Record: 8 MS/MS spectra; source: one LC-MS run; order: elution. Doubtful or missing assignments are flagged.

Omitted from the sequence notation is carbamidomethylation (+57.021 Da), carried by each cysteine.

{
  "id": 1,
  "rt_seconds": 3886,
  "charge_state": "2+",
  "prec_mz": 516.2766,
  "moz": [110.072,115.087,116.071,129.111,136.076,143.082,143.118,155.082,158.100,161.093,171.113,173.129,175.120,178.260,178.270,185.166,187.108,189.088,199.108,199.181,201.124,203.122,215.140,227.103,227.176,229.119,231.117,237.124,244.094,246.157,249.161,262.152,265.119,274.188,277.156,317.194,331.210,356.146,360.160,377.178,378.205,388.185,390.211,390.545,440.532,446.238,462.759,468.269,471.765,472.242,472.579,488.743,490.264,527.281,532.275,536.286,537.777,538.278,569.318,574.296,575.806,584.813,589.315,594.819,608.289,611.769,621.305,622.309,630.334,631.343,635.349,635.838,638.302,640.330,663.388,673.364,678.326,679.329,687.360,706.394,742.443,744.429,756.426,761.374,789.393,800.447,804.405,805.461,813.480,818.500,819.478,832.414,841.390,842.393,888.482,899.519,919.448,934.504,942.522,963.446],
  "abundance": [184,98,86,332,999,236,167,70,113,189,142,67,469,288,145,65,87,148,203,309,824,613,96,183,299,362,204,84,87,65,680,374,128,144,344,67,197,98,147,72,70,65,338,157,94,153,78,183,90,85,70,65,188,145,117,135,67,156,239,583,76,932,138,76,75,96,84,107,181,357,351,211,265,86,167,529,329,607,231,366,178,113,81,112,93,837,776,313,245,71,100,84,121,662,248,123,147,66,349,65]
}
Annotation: 115.09 is a2, 143.08 is b2, 175.12 is y1, 274.19 is y2, 532.28 is y4, 631.34 is y5, 744.43 is y6, 888.48 is y8
Peptide candidates:
* AAGSIVEEVR at M+1 - 70%

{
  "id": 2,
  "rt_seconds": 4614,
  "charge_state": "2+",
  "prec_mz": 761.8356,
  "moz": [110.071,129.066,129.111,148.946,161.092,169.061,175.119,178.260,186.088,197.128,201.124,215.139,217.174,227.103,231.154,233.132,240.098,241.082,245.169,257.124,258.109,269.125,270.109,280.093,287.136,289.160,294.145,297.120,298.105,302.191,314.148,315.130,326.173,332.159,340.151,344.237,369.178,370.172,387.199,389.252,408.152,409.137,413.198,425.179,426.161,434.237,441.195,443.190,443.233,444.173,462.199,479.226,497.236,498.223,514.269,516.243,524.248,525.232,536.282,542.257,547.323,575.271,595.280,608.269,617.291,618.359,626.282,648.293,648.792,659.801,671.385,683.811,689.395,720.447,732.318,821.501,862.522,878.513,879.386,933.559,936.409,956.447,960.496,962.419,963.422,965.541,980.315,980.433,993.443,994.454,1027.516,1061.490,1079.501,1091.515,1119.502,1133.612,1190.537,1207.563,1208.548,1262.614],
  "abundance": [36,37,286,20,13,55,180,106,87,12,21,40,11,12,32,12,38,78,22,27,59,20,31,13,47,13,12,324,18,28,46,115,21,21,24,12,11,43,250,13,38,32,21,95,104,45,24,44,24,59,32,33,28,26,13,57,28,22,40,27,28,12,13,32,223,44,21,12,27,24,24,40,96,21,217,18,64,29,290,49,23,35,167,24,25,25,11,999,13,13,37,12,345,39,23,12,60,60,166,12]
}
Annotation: 169.06 is b2-H2O, 175.12 is y1, 186.09 is GQ internal, 201.12 is VT internal, 227.10 is EP internal, 257.12 is QQ internal, 287.14 is a3, 297.12 is b3-H2O, 298.11 is b3-NH3, 314.15 is GQQ internal, 315.13 is b3, 370.17 is y3-NH3, 387.20 is y3, 425.18 is b4-H2O, 426.16 is b4-NH3, 443.19 is b4, 516.24 is y4, 524.25 is b5-H2O, 525.23 is b5-NH3, 542.26 is b5, 595.28 is y10-H2O²⁺, 617.29 is y5, 626.28 is b6-NH3, 659.80 is y11-NH3²⁺, 732.32 is y6, 879.39 is y7, 962.42 is y8-H2O, 963.42 is y8-H2O iso1, 980.43 is y8, 1061.49 is y9-H2O, 1079.50 is y9, 1190.54 is y10-NH3, 1207.56 is y10
Peptide candidates:
* EGQQVTFDTEPDR at M+1 - 75%
* EGQQ[+0.9840]VTFDTEPDR - 15%

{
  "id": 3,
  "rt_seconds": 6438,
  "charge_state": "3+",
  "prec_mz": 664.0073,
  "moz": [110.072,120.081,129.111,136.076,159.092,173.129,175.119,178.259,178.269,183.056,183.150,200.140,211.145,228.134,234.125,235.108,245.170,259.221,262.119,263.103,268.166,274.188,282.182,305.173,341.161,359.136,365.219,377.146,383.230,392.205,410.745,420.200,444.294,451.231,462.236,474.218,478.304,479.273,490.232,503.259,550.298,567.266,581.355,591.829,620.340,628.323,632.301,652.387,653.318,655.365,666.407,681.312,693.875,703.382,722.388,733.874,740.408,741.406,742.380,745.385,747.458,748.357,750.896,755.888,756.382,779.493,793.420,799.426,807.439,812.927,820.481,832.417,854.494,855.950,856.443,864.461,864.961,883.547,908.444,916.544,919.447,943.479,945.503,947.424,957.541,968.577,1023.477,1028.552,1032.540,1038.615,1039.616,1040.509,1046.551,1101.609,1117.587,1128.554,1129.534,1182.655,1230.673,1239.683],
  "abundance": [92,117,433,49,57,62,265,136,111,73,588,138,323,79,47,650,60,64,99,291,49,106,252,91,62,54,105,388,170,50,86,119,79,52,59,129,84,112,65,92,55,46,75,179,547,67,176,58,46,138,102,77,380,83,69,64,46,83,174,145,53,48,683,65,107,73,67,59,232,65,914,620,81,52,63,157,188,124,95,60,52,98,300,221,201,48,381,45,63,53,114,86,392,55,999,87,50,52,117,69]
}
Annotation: 110.07 is imm(H), 120.08 is imm(F), 175.12 is y1, 235.11 is a2, 263.10 is b2, 359.14 is b3-H2O, 377.15 is b3, 410.75 is y8²⁺, 420.20 is GPQH internal, 444.29 is y4, 462.24 is a4, 479.27 is y9²⁺, 490.23 is b4, 581.36 is y5, 591.83 is y11²⁺, 620.34 is y12²⁺, 652.39 is y6, 693.88 is y13²⁺, 742.38 is y14-NH3²⁺, 750.90 is y14²⁺, 807.44 is y15²⁺, 820.48 is y8, 855.95 is y16-NH3²⁺, 864.46 is y16²⁺, 864.96 is y16²⁺ iso1, 908.44 is b17²⁺, 957.54 is y9, 1182.66 is y11, 1239.68 is y12
Peptide candidates:
* N[+0.9840]FNINFGPQHPAAHGVLR - 90%
* NFN[+0.9840]INFGPQHPAAHGVLR - 5%

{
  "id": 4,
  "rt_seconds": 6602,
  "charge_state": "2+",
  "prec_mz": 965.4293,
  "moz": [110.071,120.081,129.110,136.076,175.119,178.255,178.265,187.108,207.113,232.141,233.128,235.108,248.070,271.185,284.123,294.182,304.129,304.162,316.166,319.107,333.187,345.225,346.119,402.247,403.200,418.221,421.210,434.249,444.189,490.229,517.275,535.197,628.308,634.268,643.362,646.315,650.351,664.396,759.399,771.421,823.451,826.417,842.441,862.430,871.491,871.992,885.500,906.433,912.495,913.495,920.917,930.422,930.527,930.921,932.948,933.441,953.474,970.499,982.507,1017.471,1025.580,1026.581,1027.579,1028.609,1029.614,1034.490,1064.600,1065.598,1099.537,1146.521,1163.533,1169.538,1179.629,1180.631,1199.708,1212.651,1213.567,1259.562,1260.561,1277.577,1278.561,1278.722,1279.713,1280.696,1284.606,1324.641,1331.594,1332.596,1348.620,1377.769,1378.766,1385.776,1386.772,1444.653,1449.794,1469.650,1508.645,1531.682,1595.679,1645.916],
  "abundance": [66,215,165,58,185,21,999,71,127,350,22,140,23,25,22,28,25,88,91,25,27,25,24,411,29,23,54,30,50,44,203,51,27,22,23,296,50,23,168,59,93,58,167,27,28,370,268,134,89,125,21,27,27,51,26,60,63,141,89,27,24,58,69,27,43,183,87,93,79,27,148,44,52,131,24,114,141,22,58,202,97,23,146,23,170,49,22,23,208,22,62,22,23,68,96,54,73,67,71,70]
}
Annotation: 120.08 is imm(F), 175.12 is y1, 187.11 is b2, 232.14 is y2, 316.17 is b3-H2O, 319.11 is SCA internal, 345.23 is y3, 346.12 is CAN internal, 402.25 is y4, 403.20 is b4-H2O, 421.21 is b4, 517.28 is y5, 628.31 is y6-H2O, 634.27 is b6-H2O, 646.32 is y6, 759.40 is y7, 842.44 is y8-CH4SO, 906.43 is y8, 970.50 is y9-CH4SO, 1017.47 is y9-NH3, 1034.49 is y9, 1099.54 is y10-CH4SO, 1146.52 is y10-NH3, 1163.53 is y10, 1259.56 is y11-H2O, 1260.56 is y11-NH3, 1277.58 is y11, 1331.59 is y12-NH3, 1332.60 is y12-NH3 iso1, 1348.62 is y12, 1444.65 is y13-CH4SO, 1508.65 is y13, 1531.68 is y14-CH4SO, 1595.68 is y14
Peptide candidates:
* VSFSCANEQM[+15.9949]IEDGIGR at M+1 - 99%

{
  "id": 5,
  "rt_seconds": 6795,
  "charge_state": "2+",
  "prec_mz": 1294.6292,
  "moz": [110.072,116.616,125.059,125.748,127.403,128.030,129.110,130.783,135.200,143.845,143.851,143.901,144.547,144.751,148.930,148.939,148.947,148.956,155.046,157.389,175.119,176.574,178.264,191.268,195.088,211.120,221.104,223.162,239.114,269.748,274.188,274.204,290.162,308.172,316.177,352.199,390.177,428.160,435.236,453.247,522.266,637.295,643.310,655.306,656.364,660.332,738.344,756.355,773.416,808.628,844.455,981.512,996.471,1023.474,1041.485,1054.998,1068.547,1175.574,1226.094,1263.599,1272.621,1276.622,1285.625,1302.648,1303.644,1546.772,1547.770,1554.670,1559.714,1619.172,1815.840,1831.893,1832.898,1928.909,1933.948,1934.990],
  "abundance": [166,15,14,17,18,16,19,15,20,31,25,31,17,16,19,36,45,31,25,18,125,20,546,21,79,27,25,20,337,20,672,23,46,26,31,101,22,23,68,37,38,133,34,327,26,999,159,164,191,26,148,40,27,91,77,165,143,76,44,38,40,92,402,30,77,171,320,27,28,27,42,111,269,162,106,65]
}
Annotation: 110.07 is imm(H), 175.12 is y1, 211.12 is a2, 221.10 is b2-H2O, 239.11 is b2, 274.19 is y2, 352.20 is b3, 435.24 is b4-H2O, 453.25 is b4, 522.27 is b5-H2O, 637.30 is b6-H2O, 643.31 is b12²⁺, 655.31 is b6, 660.33 is y6, 738.34 is b7-H2O, 756.36 is b7, 773.42 is y7, 844.46 is y8, 981.51 is y9, 1023.47 is b10-H2O, 1041.49 is b10, 1068.55 is y10, 1302.65 is y12, 1303.64 is y12 iso1, 1546.77 is y14, 1547.77 is y14 iso1, 1831.89 is y17, 1832.90 is y17 iso1
Peptide candidates:
* HTITSDTPSTPFSFSHAIPSSDVR at M+1 - 99%

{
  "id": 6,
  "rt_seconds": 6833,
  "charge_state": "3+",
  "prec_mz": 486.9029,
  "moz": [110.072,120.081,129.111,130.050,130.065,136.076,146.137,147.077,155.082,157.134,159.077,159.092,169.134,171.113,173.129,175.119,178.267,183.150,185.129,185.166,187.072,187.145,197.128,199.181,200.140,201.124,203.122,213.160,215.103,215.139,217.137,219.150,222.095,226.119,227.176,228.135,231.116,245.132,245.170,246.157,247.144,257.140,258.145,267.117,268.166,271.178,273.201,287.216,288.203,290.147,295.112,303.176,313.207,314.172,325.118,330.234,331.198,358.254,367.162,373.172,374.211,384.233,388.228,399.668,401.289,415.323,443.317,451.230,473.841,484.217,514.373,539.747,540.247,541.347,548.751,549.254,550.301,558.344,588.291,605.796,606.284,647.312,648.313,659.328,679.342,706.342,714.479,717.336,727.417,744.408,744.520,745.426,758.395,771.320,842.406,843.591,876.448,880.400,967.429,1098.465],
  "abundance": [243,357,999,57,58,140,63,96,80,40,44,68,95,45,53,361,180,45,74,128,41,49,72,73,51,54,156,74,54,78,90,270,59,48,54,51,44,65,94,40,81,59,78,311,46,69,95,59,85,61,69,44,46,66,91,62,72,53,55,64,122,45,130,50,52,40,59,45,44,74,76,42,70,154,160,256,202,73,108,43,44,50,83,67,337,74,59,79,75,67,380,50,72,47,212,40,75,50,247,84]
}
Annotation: 110.07 is imm(H), 120.08 is imm(F), 136.08 is imm(Y), 175.12 is y1, 219.15 is a2, 226.12 is y3²⁺, 247.14 is b2, 451.23 is y3, 484.22 is y7²⁺, 588.29 is y4, 606.28 is y9²⁺, 717.34 is y5, 880.40 is y6, 967.43 is y7, 1098.47 is y8
Peptide candidates:
* FVLMSYEHFER at M+1 - 98%

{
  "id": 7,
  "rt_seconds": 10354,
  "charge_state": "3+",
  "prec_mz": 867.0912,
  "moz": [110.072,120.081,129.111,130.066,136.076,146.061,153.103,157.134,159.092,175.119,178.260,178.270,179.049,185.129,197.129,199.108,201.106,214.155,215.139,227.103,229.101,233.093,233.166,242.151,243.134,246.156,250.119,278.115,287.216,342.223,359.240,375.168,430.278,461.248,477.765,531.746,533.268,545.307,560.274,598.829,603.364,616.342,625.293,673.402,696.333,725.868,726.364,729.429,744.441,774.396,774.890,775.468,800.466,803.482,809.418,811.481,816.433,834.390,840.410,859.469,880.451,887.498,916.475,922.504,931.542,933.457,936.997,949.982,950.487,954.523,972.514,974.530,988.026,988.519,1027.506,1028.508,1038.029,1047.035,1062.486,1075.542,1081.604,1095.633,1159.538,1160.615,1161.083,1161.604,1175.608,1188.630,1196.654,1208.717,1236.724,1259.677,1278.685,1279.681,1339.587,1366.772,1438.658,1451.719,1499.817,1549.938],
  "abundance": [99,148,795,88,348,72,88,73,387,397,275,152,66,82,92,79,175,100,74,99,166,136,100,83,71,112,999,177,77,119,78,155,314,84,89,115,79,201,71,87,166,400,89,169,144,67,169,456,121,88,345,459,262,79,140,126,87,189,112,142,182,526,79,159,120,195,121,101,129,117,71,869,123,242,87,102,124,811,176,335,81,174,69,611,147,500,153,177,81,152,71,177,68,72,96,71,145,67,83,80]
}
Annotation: 110.07 is imm(H), 136.08 is imm(Y), 157.13 is AL-CO internal, 159.09 is imm(W), 175.12 is y1, 185.13 is AL internal, 201.11 is PM-CO internal, 229.10 is PM internal, 246.16 is y2, 250.12 is a2, 278.12 is b2, 359.24 is y3, 375.17 is b3, 430.28 is y4, 545.31 is y5, 616.34 is y6, 729.43 is y7, 800.47 is y8, 887.50 is y9, 949.98 is y17²⁺, 950.49 is y17²⁺ iso1, 974.53 is y10, 1038.03 is y19-H2O²⁺, 1047.04 is y19²⁺, 1160.62 is y11, 1161.08 is y21²⁺, 1259.68 is y12, 1339.59 is b11, 1438.66 is b12
Peptide candidates:
* NYPMPPHTSWQVWSSALADALAR at M+1 - 99%

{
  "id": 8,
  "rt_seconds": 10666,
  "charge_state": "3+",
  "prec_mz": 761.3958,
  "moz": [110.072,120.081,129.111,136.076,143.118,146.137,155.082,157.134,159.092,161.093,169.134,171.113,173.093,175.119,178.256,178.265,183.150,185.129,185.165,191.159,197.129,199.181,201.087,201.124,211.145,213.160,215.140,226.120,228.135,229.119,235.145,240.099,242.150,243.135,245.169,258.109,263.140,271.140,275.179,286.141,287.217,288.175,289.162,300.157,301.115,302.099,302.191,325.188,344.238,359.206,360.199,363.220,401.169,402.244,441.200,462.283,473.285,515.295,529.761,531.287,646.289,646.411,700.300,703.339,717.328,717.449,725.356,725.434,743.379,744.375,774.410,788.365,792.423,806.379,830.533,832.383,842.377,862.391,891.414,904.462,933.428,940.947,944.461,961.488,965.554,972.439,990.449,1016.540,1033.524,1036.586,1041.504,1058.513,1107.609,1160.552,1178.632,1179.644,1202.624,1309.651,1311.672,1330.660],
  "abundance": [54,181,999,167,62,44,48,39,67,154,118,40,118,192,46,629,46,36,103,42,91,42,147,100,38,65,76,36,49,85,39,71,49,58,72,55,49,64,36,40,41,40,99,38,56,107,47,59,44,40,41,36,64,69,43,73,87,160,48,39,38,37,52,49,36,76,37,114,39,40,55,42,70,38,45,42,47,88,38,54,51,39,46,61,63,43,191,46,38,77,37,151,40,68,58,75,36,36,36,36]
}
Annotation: 175.12 is y1, 289.16 is y2, 302.10 is b3, 360.20 is y3, 401.17 is b4, 473.29 is y4, 703.34 is y6, 832.38 is y7, 933.43 is y8, 972.44 is y9-H2O, 990.45 is y9, 1160.55 is y11, 1178.63 is b13, 1179.64 is b13 iso1, 1330.66 is y13
Peptide candidates:
* N[+0.9840]GEVPAGVLLGLGIGTEDDIANR at M+1 - 90%

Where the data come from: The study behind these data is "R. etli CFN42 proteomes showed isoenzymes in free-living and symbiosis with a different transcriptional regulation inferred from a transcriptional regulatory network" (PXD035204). This one is from Rhizobium etli CFN 42. Comparative proteomics of Rhizobium etli CFN42 grown free-living for 6 h in ammonium-succinate minimal medium versus bacteroids isolated from Phaseolus vulgaris nodules at 18 days post-inoculation. Protein profiles were used to identify condition-specific isoenzymes and to infer transcriptional regulatory networks for each state. Experimental condition: strain: CFN42; material: free-living cells; setting: free-living culture; time: 6 h growth; medium: minimal medium with ammonium chloride and succinate. Protease for the digest: trypsin. Peptides were fragmented with HCD and the spectra were recorded on LTQ.